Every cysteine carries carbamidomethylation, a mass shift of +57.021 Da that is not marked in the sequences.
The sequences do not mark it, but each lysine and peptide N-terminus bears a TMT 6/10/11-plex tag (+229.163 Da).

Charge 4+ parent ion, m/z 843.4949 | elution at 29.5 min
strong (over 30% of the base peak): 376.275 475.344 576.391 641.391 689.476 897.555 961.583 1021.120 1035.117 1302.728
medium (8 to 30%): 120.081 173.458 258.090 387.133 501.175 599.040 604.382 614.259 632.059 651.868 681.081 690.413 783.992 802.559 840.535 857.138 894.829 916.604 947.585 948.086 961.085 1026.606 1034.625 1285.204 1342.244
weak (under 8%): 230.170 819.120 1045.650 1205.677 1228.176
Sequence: KLSQERPGVLLNQFPCENLLTVK
Confidence: 99%
Also possible: -
Formula: C143[13C]12H259N36[15N]3O41S
Monoisotopic mass: 3369.9415 Da
Precursor error: +2.7 ppm
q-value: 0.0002
Source protein: Tubulin--tyrosine ligase-like protein 12 (TTLL12, Q14166)
Taxon: Homo sapiens
Measured neutral mass: 3369.950 Da
Peak identities: 120.081 imm(F); 230.170 cleaved tag; 258.090 int. PC; 376.275 y1; 387.133 int. PCE; 475.344 y2; 501.175 int. PCEN; 576.391 y3; 614.259 int. PCENL; 641.391 b13³⁺; 651.868 y9²⁺; 689.476 y4; 690.413 b14³⁺; 783.992 b10²⁺; 802.559 y5; 819.120 b17³⁺; 840.535 b11²⁺; 857.138 b18³⁺; 894.829 b19³⁺; 897.555 b12²⁺; 916.604 y6; 961.583 b13²⁺; 1026.606 b14-NH3²⁺; 1035.117 b14²⁺; 1045.650 y7; 1205.677 y8; 1228.176 b17²⁺; 1285.204 b18²⁺; 1302.728 y9

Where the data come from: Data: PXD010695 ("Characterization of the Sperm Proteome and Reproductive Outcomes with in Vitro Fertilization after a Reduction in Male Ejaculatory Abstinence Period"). The sample under study is from Homo sapiens. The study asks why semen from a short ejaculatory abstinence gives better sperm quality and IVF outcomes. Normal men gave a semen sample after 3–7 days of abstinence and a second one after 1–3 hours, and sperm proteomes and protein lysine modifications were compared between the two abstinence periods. Conditions of this sample: material: sperm from semen; clinical group: normal. enzyme=trypsin. MS/MS on Orbitrap Fusion, fragmentation by HCD.